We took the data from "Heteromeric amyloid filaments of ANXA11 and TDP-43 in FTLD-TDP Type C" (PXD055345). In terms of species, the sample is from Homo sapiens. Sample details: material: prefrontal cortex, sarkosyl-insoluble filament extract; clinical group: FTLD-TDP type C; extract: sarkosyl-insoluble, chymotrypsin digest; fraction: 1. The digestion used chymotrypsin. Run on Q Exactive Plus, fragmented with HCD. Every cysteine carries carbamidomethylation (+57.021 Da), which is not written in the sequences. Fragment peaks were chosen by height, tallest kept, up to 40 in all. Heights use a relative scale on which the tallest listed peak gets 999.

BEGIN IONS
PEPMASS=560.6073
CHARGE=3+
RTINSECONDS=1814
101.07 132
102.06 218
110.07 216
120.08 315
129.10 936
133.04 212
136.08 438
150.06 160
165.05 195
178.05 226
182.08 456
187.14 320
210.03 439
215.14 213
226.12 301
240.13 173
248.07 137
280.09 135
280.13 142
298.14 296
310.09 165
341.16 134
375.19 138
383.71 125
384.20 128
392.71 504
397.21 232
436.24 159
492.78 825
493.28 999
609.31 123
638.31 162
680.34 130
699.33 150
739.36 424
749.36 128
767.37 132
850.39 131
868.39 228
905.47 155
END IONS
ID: PQKDETLETEKAQY
Estimated probability: 90%
Modifications: none
Molecular formula: C72H114N18O28
Calculated mass: 1678.8050 Da
Bond coverage: 6 of 13
From protein: Alpha-centractin (ACTR1A, P61163)
Observed mass: 1678.800 Da
Stretches of unproven order: P1-Q2, K3-T6, E10-Q13
Fragment annotation: 101.07 (imm(Q)), 102.06 (imm(E)), 136.08 (imm(Y)), 182.08 (y1), 226.12 (b2), 341.16 (b6-H2O++), 638.31 (y5), 699.33 (b6), 739.36 (y6), 850.39 (y7-H2O), 868.39 (y7)